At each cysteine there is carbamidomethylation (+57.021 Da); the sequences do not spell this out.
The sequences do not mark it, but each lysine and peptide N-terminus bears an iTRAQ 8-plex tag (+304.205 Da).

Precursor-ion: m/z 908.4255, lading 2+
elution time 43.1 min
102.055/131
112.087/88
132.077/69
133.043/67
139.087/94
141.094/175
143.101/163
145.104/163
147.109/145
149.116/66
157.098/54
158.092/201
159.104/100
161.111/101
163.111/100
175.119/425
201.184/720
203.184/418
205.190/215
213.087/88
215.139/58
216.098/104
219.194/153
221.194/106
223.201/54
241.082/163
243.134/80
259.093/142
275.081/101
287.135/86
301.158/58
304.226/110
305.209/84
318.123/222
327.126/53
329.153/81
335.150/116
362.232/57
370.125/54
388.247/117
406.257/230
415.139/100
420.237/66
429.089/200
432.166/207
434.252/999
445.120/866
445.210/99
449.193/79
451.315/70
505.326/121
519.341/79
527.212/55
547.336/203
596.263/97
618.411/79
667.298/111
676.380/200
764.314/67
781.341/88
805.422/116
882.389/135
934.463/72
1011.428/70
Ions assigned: y1 175.119, y2 335.150, y3 449.193, y4 596.263, y5 667.298, y6 781.341, y7 882.389, y8 1011.428, b1 434.252, b2 547.336, b3 676.380, b4 805.422, b5 934.463, y1-NH3 158.092, y2-NH3 318.123, y3-NH3 432.166, y6-NH3 764.314, a1 406.257, a2 519.341, internal TNA 287.135, imm E 102.055, imm R-NH3 112.087, imm C(cam) 133.043, tag ion 305.209
Rank 1: ELEEETNAFNCR
Probability correct: 0.99
Mass error: -2.6 ppm
Share of listed intensity explained: 42%
Cleavages seen: 11 of 11
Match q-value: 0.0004
Source protein: Septin-8 (Septin8, B0BNF1)
Observed mass: 1814.836 Da
Residues whose order the peaks leave open: none

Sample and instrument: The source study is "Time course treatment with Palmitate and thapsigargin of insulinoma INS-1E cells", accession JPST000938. organism=Rattus rattus. Experimental condition: material: INS-1E insulinoma cells; strain: INS-1E. For digestion, trypsin was used. Setup: LTQ Orbitrap Velos, HCD.